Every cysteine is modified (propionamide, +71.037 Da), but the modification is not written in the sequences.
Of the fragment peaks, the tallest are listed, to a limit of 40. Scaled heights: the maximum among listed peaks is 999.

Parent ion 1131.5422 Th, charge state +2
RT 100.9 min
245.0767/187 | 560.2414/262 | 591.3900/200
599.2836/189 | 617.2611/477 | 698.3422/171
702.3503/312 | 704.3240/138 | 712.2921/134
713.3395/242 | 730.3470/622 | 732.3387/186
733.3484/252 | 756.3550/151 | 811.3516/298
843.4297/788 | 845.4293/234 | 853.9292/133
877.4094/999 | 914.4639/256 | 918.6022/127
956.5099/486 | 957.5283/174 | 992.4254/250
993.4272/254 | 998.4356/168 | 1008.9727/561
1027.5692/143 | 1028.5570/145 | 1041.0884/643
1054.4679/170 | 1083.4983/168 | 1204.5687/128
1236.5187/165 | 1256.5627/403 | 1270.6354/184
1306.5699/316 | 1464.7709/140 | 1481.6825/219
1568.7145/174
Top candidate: EDLMAGIIIAGWDPQEGGQVY (confidence 90%)
Modifications: none; Molecular formula: C101H152N24O33S; Monoisotopic mass: 2261.0674 Da; Bond coverage: 9 of 20; Source protein: Proteasome subunit beta type-6 (PSMB6, P28072); Residues: 126-146; Species: Homo sapiens; Precursor neutral mass: 2261.070 Da; Cleavage: one end was not made by the enzyme; Residues the ladder does not order: E1-D2, L3-A5, G11-W12, P14-Y21
Fragment ions: 877.4094 y8 | 992.4254 y9 | 1306.5699 y12 | 245.0767 b2 | 560.2414 b5 | 617.2611 b6 | 730.3470 b7 | 843.4297 b8 | 956.5099 b9 | 1027.5692 b10 | 1270.6354 b12 | 702.3503 a7 | 993.4272 y9 iso1

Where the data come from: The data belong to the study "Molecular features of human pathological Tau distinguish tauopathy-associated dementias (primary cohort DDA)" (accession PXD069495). organism=Homo sapiens. Conditions of this sample: material: cerebral cortex; clinical group: chronic traumatic encephalopathy; extract: sarkosyl-insoluble fraction. Digestion: trypsin. Mass spectrometer: timsTOF Pro.